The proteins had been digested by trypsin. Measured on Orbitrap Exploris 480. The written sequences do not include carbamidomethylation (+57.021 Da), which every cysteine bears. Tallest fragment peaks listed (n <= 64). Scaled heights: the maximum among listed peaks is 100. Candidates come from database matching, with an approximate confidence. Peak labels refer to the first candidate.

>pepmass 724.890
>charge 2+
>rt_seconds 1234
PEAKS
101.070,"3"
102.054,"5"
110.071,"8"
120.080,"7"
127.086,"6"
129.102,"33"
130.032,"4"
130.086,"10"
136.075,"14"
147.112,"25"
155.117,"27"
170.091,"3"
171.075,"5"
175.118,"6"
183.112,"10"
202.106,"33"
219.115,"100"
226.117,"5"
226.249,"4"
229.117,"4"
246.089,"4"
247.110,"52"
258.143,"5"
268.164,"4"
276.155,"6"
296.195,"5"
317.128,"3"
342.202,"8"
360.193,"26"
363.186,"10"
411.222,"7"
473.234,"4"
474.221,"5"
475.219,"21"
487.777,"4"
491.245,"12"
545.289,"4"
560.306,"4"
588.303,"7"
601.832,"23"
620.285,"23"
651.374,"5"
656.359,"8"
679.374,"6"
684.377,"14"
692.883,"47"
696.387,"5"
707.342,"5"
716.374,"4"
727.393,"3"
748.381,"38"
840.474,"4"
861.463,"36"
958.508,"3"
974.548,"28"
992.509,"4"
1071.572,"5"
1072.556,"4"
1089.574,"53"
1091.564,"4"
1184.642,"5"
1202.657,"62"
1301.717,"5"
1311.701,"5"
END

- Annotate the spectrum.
  147.11,y1 +K
276.16,y2 +E
363.19,y3 +S
491.25,y4 +Q
620.29,y5 +E
748.38,y6 +K
861.46,y7 +L
974.55,y8 +L
487.78,y8++
1089.57,y9 +D
545.29,y9++
1202.66,y10 +L
601.83,y10++
1301.72,y11 +V
247.11,b2 +M[+15.9949]V
360.19,b3 +L
475.22,b4 +D
588.30,b5 +L
129.10,y1-H2O
130.09,y1-NH3
258.14,y2-H2O
473.23,y4-H2O
474.22,y4-NH3
1071.57,y9-H2O
1072.56,y9-NH3
1184.64,y10-H2O
183.11,b2-CH4SO
296.20,b3-CH4SO
411.22,b4-CH4SO
219.12,a2
560.31,a5
692.88,prec-CH4SO++
716.37,prec-NH3++
229.12,int(LD)
342.20,int(LDL)
101.07,Q immonium
102.05,E immonium

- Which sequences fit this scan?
  M[+15.9949]VLDLLKEQSEK
Est. probability: 99%
Other contenders: -

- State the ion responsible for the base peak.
  The peak at m/z 219.115 is the ion a2, which here means the first 2 residues (MV), charge 1+, minus CO.

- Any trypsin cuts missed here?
  The enzyme failed to cut after K7, giving a count of 1.